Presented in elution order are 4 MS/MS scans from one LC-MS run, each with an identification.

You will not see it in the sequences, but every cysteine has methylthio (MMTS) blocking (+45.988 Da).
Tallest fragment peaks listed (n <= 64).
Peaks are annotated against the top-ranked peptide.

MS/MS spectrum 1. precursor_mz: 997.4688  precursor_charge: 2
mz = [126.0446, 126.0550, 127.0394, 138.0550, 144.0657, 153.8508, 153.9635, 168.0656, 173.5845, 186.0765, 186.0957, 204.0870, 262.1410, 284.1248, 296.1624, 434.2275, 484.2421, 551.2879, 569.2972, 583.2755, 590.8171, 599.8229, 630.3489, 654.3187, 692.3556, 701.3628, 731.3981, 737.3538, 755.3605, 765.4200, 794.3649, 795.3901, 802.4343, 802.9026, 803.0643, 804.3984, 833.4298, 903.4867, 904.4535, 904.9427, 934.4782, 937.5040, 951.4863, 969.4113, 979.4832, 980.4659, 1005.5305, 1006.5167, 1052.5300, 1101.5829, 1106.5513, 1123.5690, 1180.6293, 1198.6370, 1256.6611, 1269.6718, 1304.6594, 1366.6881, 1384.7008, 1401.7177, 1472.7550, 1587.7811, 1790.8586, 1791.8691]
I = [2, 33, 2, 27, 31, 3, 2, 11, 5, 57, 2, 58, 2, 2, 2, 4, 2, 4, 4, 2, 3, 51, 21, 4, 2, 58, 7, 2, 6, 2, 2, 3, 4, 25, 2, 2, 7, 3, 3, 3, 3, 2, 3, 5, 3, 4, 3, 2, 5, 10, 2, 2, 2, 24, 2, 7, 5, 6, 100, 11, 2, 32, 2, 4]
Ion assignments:
* 138.0550 = HexNAc fragment
* 144.0657 = HexNAc fragment
* 168.0656 = HexNAc-2H2O
* 186.0765 = HexNAc-H2O
* 204.0870 = HexNAc
* 262.1410 = y2
* 284.1248 = b3
* 296.1624 = int(PPT)
* 434.2275 = y4
* 484.2421 = int(PVTAD)
* 569.2972 = int(PPTTAT)
* 583.2755 = b6
* 590.8171 = y12-H2O(2+)
* 599.8229 = y12(2+)
* 630.3489 = y6
* 654.3187 = b7
* 731.3981 = y7
* 737.3538 = b8-H2O
* 755.3605 = b8
* 802.4343 = y8
* 903.4867 = y9
* 951.4863 = b10
* 1052.5300 = b11
* 1101.5829 = y11
* 1123.5690 = b12
* 1180.6293 = y12-H2O
* 1198.6370 = y12
* 1269.6718 = y13
* 1384.7008 = Y0
* 1587.7811 = Y1
Rank 1: DAPPTTATPVTADK with O-linked sugar of composition HexNAc3 (+609.238 Da); the site is not settled
Confidence: 90%

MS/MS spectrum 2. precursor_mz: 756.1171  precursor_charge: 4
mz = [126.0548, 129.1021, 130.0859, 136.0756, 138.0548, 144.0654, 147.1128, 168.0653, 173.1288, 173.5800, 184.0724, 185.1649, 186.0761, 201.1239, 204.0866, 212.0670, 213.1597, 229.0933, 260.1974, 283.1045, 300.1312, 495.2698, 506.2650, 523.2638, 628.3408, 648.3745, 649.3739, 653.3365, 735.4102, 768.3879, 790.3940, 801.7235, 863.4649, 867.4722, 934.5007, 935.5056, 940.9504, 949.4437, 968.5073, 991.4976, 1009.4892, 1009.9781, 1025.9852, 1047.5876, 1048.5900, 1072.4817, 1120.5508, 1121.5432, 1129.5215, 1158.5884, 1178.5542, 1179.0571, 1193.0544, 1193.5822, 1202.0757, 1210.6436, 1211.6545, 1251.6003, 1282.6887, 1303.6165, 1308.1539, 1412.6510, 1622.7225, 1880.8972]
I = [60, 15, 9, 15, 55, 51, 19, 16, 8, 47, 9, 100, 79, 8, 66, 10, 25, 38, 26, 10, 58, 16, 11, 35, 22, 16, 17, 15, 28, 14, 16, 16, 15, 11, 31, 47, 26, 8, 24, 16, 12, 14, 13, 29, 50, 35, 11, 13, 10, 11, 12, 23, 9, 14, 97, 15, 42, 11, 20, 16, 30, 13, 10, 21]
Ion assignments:
* 129.1021 = y1-H2O
* 130.0859 = y1-NH3
* 136.0756 = imm(Y)
* 138.0548 = HexNAc fragment
* 144.0654 = HexNAc fragment
* 147.1128 = y1
* 168.0653 = HexNAc-2H2O
* 185.1649 = a2
* 186.0761 = HexNAc-H2O
* 204.0866 = HexNAc
* 213.1597 = b2
* 260.1974 = y2
* 506.2650 = y4
* 653.3365 = y5
* 735.4102 = b7
* 790.3940 = y6
* 801.7235 = y22(3+)
* 940.9504 = y17(2+)
* 1009.4892 = y18(2+)
* 1120.5508 = y9
* 1121.5432 = y20-NH3(2+)
* 1178.5542 = b22(2+)
* 1179.0571 = b22(2+) iso1
* 1193.0544 = y22-H2O(2+)
* 1193.5822 = y22-NH3(2+)
* 1202.0757 = y22(2+)
* 1251.6003 = y23(2+)
* 1308.1539 = Y0(2+)
* 1412.6510 = y11
* 1880.8972 = y17
Rank 1: LVSGIQHPGSAGVYETTQHFMDIK plus O-linked sugar of composition HexNAc2 (+406.159 Da), site not determined
Confidence: 90%

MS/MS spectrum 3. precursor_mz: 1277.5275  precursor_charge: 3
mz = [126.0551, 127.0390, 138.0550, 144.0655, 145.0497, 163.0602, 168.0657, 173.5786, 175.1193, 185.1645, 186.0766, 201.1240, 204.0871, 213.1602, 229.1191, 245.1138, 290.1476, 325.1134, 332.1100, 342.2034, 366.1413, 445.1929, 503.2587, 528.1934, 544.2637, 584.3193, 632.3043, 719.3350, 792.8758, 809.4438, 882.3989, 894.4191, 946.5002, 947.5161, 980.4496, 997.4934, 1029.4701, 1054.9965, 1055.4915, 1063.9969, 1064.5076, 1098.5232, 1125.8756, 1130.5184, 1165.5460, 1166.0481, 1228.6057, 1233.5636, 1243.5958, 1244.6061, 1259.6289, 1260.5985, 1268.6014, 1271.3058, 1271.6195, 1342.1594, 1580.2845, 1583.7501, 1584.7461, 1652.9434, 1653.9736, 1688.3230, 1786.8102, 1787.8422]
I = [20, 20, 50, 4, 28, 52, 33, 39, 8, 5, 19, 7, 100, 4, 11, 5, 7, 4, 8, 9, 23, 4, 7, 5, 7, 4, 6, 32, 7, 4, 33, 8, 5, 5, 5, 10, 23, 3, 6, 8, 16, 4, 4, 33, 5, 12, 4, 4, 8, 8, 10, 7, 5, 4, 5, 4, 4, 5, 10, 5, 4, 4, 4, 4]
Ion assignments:
* 138.0550 = HexNAc fragment
* 144.0655 = HexNAc fragment
* 168.0657 = HexNAc-2H2O
* 175.1193 = y1
* 185.1645 = a2
* 186.0766 = HexNAc-H2O
* 204.0871 = HexNAc
* 213.1602 = b2
* 290.1476 = y2
* 332.1100 = int(DES)
* 366.1413 = HexHexNAc
* 503.2587 = y4
* 528.1934 = Hex2HexNAc
* 544.2637 = b5
* 632.3043 = y5
* 719.3350 = y6
* 882.3989 = y7
* 980.4496 = b9-NH3
* 997.4934 = b9
* 1029.4701 = y8
* 1063.9969 = Y0(2+)
* 1064.5076 = Y0(2+) iso1
* 1098.5232 = b10
* 1130.5184 = y9
* 1165.5460 = Y1(2+)
* 1166.0481 = Y1(2+) iso1
* 1243.5958 = y10
* 1244.6061 = y10 iso1
* 1583.7501 = y13
* 1584.7461 = y13 iso1
Rank 1: LVDESPEN[Glycan:HexNAc2Hex8]LTFYSENVDR at M+1
Confidence: 90%
PTMs: an N-glycan of composition HexNAc2Hex8 on N8
Matched intensity: 62%
Residues whose order the peaks leave open: L1-V2, D3-S5, P6-N8, N15-V16

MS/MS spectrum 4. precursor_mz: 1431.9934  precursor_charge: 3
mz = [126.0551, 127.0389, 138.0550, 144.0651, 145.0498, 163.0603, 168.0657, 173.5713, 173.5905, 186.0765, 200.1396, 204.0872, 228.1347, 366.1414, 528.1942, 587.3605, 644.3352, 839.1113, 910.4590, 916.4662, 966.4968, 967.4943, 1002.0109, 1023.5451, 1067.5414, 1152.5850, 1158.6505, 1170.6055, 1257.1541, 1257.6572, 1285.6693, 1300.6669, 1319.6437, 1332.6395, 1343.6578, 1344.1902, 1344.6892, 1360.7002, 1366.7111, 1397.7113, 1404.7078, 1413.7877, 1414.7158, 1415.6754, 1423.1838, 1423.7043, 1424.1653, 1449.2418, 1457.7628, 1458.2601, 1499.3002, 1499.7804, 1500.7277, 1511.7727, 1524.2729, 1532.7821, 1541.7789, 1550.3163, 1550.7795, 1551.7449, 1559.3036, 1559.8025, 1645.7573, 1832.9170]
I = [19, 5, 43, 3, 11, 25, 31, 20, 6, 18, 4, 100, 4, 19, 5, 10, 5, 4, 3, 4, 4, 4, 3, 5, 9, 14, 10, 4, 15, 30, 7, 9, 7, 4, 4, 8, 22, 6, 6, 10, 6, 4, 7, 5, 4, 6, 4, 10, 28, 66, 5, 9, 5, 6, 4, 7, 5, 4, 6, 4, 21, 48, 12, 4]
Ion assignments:
* 138.0550 = HexNAc fragment
* 144.0651 = HexNAc fragment
* 168.0657 = HexNAc-2H2O
* 186.0765 = HexNAc-H2O
* 200.1396 = a2
* 204.0872 = HexNAc
* 228.1347 = b2
* 366.1414 = HexHexNAc
* 528.1942 = Hex2HexNAc
* 587.3605 = y5
* 916.4662 = y16(2+)
* 967.4943 = b10-NH3
* 1158.6505 = y10
* 1257.1541 = y23(2+)
* 1257.6572 = y23(2+) iso1
* 1300.6669 = y24(2+)
* 1344.1902 = y25(2+)
* 1344.6892 = y25(2+) iso1
* 1360.7002 = y12
* 1457.7628 = Y0(2+)
* 1458.2601 = Y0(2+) iso1
* 1559.3036 = Y1(2+)
* 1559.8025 = Y1(2+) iso1
Rank 1: N[Glycan:HexNAc2Hex6]LSSPLGLMAVNEEVSDNGRPFPPFVK at M+1
Confidence: 90%
PTMs: an N-glycan of composition HexNAc2Hex6 on N1
Matched intensity: 64%
Residues whose order the peaks leave open: N1-L2, P5-V11, N12-V15, S16-D17, N18-F22, P23-K27

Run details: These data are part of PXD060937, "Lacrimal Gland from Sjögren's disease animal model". The sample is from Mus musculus. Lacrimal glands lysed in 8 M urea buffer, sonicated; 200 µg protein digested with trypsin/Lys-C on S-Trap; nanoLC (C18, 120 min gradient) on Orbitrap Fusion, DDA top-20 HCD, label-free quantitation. Sample details: material: lacrimal gland; strain: BALB/c; health: healthy control; time: 38 weeks of age; extract: urea lysate, S-Trap tryptic digest. The digesting enzyme was trypsin. The measurements used Orbitrap Fusion ETD as the mass spectrometer and HCD for fragmentation.